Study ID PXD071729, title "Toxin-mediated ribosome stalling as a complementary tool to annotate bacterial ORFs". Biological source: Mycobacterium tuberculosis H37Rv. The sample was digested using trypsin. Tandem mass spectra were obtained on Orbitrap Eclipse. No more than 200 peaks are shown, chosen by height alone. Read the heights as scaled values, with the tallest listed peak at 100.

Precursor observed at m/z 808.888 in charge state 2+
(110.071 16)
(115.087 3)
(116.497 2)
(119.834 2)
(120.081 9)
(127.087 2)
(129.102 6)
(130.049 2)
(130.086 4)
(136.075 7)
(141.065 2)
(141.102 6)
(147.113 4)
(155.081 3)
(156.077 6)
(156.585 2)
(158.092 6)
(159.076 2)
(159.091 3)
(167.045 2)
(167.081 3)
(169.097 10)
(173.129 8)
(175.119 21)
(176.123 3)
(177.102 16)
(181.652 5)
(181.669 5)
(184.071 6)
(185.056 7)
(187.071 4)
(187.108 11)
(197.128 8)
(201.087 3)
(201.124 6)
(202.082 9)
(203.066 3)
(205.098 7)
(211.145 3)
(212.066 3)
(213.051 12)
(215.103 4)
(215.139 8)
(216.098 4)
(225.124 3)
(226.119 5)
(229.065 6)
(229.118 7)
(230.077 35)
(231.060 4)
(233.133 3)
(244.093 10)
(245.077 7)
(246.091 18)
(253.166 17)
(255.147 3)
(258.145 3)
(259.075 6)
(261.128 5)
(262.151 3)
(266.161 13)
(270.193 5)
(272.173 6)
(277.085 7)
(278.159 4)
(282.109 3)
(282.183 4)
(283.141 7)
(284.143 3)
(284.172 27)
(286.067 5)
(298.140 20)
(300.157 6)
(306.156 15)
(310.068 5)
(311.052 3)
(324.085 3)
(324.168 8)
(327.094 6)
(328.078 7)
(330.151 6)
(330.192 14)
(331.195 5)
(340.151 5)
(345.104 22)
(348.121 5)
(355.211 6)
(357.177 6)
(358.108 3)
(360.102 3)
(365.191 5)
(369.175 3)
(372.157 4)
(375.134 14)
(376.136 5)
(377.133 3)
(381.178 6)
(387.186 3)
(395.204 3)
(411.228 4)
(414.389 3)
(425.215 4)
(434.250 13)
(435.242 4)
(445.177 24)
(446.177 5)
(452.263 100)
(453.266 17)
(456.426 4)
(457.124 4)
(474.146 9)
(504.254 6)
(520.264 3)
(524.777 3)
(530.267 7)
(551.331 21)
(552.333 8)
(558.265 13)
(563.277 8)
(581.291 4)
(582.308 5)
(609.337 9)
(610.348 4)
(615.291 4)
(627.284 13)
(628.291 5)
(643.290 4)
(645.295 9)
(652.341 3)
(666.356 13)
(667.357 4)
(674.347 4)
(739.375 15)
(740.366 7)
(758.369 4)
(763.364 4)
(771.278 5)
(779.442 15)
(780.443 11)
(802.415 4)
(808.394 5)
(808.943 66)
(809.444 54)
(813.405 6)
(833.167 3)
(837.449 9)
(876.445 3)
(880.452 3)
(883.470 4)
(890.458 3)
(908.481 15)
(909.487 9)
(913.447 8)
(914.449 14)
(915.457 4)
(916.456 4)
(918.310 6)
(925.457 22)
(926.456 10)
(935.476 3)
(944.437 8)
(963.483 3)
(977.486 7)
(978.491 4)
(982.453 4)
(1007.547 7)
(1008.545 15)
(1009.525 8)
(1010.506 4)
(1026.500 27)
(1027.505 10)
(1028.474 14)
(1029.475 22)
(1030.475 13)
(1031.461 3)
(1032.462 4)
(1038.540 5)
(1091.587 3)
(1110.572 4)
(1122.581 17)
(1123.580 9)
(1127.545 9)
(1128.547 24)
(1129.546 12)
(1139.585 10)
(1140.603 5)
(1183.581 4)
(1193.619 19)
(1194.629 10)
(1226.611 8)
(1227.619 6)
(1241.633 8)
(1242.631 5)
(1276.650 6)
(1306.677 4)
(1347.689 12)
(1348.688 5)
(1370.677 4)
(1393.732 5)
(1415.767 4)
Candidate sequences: {"GFADSLTWSQVYSR": "90%"}
Intensity explained: 11%; Cleavages seen: 10 of 13; Taxon: Mycobacterium tuberculosis; Observed mass: 1615.761 Da; Order taken from the database: G1-F2, A3-D4, Q10-V11
Assignments:
120.08  Imm-F
136.08  Imm-Y
158.09  y1-NH3
159.09  Imm-W
175.12  y1
176.12  y1 13C
177.10  a2
205.10  b2
262.15  y2
425.22  y3
652.34  y5
739.38  y6
925.46  y7
926.46  y7 13C
1026.50  y8
1027.51  y8 13C
1139.59  y9
1226.61  y10
1227.62  y10 13C
Probable co-eluting peptide: NDDEPAEM[+15.9949]LSIADVEIDVPAHK/3 at m/z 808.71, with y1 147.11, b2 230.08, y2 284.17, b3 345.10, y3 355.21, y4 452.26, b4 474.15, y5 551.33, y6 666.36, b7 771.28, y7 779.44, y8 908.48, b8 918.31, y9 1007.55, y10 1122.58, y11 1193.62, y13 1393.73